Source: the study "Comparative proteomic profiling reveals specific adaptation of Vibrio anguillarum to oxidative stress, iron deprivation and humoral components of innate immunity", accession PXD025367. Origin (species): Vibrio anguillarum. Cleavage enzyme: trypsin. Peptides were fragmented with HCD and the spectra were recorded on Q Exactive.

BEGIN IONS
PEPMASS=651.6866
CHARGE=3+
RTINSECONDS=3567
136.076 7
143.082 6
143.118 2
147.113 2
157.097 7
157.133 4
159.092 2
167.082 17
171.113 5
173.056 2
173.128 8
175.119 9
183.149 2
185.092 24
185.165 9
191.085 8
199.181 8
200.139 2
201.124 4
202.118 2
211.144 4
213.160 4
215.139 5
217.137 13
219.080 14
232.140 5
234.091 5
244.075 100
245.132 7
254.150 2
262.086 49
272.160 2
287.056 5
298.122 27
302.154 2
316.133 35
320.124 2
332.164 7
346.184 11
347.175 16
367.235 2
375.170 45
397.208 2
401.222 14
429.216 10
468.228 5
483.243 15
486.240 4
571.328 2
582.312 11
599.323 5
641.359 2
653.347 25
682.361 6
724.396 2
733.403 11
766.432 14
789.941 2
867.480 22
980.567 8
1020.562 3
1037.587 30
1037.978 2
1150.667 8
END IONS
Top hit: [+43.0058]-SMIIPSMIGLTIAVHNGR
How sure: very likely, 90%
Close rivals: none in contention
Molecular formula: C84H145N25O24S2; Monoisotopic mass: 1952.0336 Da; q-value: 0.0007; From protein: Small ribosomal subunit protein uS19 (rpsS, A0A191W6L9); Observed mass: 1952.038 Da; Order not shown by the fragments: S1-M2, P5-S6
Fragment assignments:
- 143.118: internal IG-CO
- 157.097: internal PS-CO
- 167.082: internal PS-H2O
- 171.113: internal IG
- 175.119: y1
- 183.149: internal IP-CO
- 185.092: internal PS
- 191.085: internal SM-CO
- 211.144: internal IP
- 215.139: internal LT
- 217.137: internal MI-CO
- 219.080: internal SM
- 232.140: y2
- 234.091: a2
- 244.075: b2-H2O
- 245.132: internal MI
- 254.150: internal GLT-H2O
- 262.086: b2
- 272.160: internal GLT
- 298.122: internal PSM-H2O
- 302.154: internal MIG
- 316.133: internal PSM
- 332.164: internal SMI
- 346.184: y3
- 347.175: a3
- 375.170: b3
- 429.216: internal IPSM
- 483.243: y4
- 486.240: internal PSMIG
- 582.312: y5
- 599.323: internal PSMIGL
- 641.359: y12(2+)
- 653.347: y6
- 724.396: y14-H2O(2+)
- 733.403: y14(2+)
- 766.432: y7
- 789.941: y15(2+)
- 867.480: y8
- 980.567: y9
- 1020.562: y10-NH3
- 1037.587: y10
- 1150.667: y11